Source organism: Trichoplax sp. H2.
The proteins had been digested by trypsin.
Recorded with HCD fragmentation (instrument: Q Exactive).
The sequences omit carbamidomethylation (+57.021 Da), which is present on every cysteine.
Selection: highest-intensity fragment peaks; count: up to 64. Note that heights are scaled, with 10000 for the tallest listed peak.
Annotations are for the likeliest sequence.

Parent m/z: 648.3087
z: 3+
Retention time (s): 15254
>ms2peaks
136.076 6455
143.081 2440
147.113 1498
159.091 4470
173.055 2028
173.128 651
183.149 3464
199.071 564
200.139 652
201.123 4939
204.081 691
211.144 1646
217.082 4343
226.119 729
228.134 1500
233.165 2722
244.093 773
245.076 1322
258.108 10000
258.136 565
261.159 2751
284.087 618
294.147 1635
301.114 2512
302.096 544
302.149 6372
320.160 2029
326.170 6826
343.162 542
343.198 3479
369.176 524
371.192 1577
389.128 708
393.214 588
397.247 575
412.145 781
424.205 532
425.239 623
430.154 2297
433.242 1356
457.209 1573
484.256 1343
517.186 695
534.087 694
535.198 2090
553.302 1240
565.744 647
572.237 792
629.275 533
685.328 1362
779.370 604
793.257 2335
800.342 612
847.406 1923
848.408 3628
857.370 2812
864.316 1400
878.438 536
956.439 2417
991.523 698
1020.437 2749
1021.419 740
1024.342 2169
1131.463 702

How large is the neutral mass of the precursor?
The expression (m/z − 1.00728) × 3 evaluates to 1941.904 Da.

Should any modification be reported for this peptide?
Yes, namely oxidation on M16.

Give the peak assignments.
147.113 is y(1) +K | 294.147 is y(2) +M(+15.99) | 457.209 is y(3) +Y | 572.237 is y(4) +D | 343.162 is y(5)²⁺ +L | 800.342 is y(6) +D | 857.370 is y(7) +G | 1020.437 is y(8) +Y | 143.081 is b(2) +AA | 258.108 is b(3) +D | 371.192 is b(4) +I | 393.214 is y(3)-CH4SO | 956.439 is y(8)-CH4SO | 1131.463 is y(9)-NH3 | 565.744 is y(9)-H2O²⁺ | 343.198 is a(4) | 326.170 is int. DIP | 425.239 is int. PLDV | 136.076 is immonium Y

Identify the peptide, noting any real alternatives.
AADIPLDVQYGDLDYM(+15.99)K
How sure: 0.99
Alternatives: none found

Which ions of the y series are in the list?
y1, y2, y3, y4, y5, y6, y7 and y8.

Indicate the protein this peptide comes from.
P-type domain-containing protein (TRIADDRAFT_25103, B3RWC4, Trichoplax adhaerens), residues 1259 to 1275.

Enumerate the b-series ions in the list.
b2, b3 and b4.